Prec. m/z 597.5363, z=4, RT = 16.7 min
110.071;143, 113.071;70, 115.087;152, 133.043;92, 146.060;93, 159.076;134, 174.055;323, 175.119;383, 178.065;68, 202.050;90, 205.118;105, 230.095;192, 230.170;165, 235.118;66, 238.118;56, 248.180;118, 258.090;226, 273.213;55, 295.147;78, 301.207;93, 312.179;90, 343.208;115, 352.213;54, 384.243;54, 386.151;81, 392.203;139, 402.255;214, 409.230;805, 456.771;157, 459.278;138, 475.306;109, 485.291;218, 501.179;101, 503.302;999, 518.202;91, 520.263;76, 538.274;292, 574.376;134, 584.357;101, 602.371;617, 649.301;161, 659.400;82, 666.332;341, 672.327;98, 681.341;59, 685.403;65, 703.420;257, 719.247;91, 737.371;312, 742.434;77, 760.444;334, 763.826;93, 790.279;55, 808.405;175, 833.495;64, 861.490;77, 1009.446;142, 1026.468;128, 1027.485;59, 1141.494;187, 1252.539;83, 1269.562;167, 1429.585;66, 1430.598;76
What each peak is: 175.119 -> y1+ +R; 312.179 -> y2+ +H; 409.230 -> y3+ +P; 205.118 -> y3++; 538.274 -> y4+ +E; 666.332 -> y5+ +Q; 737.371 -> y6+ +A; 808.405 -> y7+ +A; 1026.468 -> y8+ +W[Dioxidation]; 1141.494 -> y9+ +D; 1269.562 -> y10+ +Q; 1429.585 -> y11+ +C[Carbamidomethyl]; 763.826 -> y12++ +P; 301.207 -> b1+ +[TMT6plex]-A; 402.255 -> b2+ +T; 503.302 -> b3+ +T; 602.371 -> b4+ +V; 703.420 -> b5+ +T; 760.444 -> b6+ +G; 861.490 -> b7+ +T; 295.147 -> y2-NH3+; 392.203 -> y3-NH3+; 520.263 -> y4-H2O+; 649.301 -> y5-NH3+; 1009.446 -> y8-NH3+; 1252.539 -> y10-NH3+; 384.243 -> b2-H2O+; 485.291 -> b3-H2O+; 584.357 -> b4-H2O+; 685.403 -> b5-H2O+; 742.434 -> b6-H2O+; 273.213 -> a1+; 475.306 -> a3+; 574.376 -> a4+; 833.495 -> a7+; 159.076 -> int TG; 230.095 -> int PC[Carbamidomethyl]-CO; 235.118 -> int PH; 258.090 -> int PC[Carbamidomethyl]; 386.151 -> int PC[Carbamidomethyl]Q; 501.179 -> int PC[Carbamidomethyl]QD; 719.247 -> int PC[Carbamidomethyl]QDW[Dioxidation]; 790.279 -> int PC[Carbamidomethyl]QDW[Dioxidation]A; 110.071 -> immonium H; 133.043 -> immonium C(cam); 230.170 -> cleaved tag; 1430.598 -> y11+ iso1
Call: [TMT6plex]-ATTVTGTPC[Carbamidomethyl]QDW[Dioxidation]AAQEPHR, highly likely
Modified residues: a TMT 6/10/11-plex tag on the N-terminus, carbamidomethylation on C9 and dioxidation on W12 | Molecular formula: C97[13C]4H156N29[15N]O35S | Precursor error: -0.6 ppm | Explained intensity: 83% | Backbone bonds with an ion: 18 of 18 | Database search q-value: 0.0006 | Protein match: Plasminogen (PLG, P00747) | Taxon: Homo sapiens | Precursor neutral mass: 2386.116 Da | Stretches of unproven order: none

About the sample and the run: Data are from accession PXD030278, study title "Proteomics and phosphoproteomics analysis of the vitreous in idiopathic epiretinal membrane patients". In terms of species, the sample is from Homo sapiens. Vitreous lysed with protease and phosphatase inhibitors, acetone-precipitated, trypsin-digested, TMT-labelled, high-pH RP fractionated into 9 fractions, IMAC phosphopeptide enrichment; nanoLC-MS/MS on Orbitrap Exploris 480 with FAIMS, DDA HCD. Conditions of this sample: material: vitreous humor. The peptides come from proteins digested with trypsin. The spectra come from Orbitrap Exploris 480, and fragmentation was by HCD.